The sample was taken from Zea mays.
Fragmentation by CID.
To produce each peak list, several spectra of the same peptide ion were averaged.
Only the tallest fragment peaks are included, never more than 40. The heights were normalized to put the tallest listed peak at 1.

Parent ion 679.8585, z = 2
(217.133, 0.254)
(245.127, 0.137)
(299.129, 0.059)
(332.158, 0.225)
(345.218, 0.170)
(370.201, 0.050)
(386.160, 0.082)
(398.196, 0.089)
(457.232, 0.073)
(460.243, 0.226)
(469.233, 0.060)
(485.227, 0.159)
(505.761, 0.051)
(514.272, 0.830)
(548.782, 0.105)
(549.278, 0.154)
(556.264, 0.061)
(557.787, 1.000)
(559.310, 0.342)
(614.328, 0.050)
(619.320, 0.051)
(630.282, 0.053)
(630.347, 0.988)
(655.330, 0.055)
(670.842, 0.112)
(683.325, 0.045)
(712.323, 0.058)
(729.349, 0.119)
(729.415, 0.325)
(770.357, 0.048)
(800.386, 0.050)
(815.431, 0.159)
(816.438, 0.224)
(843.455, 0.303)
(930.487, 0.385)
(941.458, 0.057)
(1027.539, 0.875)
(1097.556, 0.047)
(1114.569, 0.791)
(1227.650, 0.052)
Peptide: MISPSNVAVDIGR (confidence 0.99)
Modifications: none; Monoisotopic mass: 1357.7024 Da; Residues whose order the peaks leave open: I11-R13
Fragment ions: y11^2 = 557.787 | y6 = 630.347 | y10 = 1027.539 | y10^2 = 514.272 | y11 = 1114.569 | y9 = 930.487 | y5 = 559.310 | y7 = 729.415 | y8 = 843.455 | a2 = 217.133 | y4 = 460.243 | b3 = 332.158 | y3 = 345.218 | y11-17^2 = 549.278 | b2 = 245.127 | b7 = 729.349 | p-18^2 = 670.842 | y11-18^2 = 548.782 | PSNV internal = 398.196 | SPSN internal = 386.160 | y9-17^2 = 457.232 | PSNVA internal = 469.233 | PSN internal = 299.129 | b7-17 = 712.323 | b6 = 630.282 | y12 = 1227.650 | y10-17^2 = 505.761 | y12^2 = 614.328 | b8 = 800.386